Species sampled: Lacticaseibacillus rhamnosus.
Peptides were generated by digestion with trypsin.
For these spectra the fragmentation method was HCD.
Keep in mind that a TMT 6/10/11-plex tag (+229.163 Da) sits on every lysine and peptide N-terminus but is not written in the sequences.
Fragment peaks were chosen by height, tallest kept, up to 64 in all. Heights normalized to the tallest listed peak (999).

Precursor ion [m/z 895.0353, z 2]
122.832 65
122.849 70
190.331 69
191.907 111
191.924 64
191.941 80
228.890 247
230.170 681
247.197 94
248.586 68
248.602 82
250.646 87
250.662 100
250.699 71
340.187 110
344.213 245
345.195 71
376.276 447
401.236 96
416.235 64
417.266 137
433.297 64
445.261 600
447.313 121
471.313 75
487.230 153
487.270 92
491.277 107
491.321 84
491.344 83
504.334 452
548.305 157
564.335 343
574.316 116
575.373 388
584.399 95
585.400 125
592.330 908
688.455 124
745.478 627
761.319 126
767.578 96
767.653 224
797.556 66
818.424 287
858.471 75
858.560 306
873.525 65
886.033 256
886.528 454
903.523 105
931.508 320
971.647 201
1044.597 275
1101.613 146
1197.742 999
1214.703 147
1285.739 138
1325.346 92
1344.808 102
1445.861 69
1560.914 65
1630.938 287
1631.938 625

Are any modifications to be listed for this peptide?
None to report.

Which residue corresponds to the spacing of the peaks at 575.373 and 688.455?
The residue matching the gap of 113.082 is leucine or isoleucine (L/I), residue mass 113.084.

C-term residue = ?
Lysine, symbol K.

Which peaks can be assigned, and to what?
y1 +K 376.276; y2 +A 447.313; y3 +G 504.334; y4 +A 575.373; y5 +L 688.455; y6 +G 745.478; y7 +L 858.560; y8 +L 971.647; y10 +PE 1197.742; y11 +F 1344.808; y12 +T 1445.861; b1 +N 344.213; b2 +T 445.261; b3 +F 592.330; b5 +PE 818.424; b6 +L 931.508; b7 +L 1044.597; b8 +G 1101.613; b9 +L 1214.703; b10 +A 1285.739; b3-H2O 574.316; a2 417.266; a3 564.335; precursor-H2O(2+) 886.033; precursor-NH3(2+) 886.528; internal-PEL 340.187; whole tag 230.170

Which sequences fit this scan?
1. NTFPELLGLAGAK - almost certain, 99%

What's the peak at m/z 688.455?
The signal at m/z 688.455 corresponds to y5, namely the last 5 residues (LAGAK), charge 1+.

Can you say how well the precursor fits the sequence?
Calc. m/z 895.0348, error +0.5 ppm.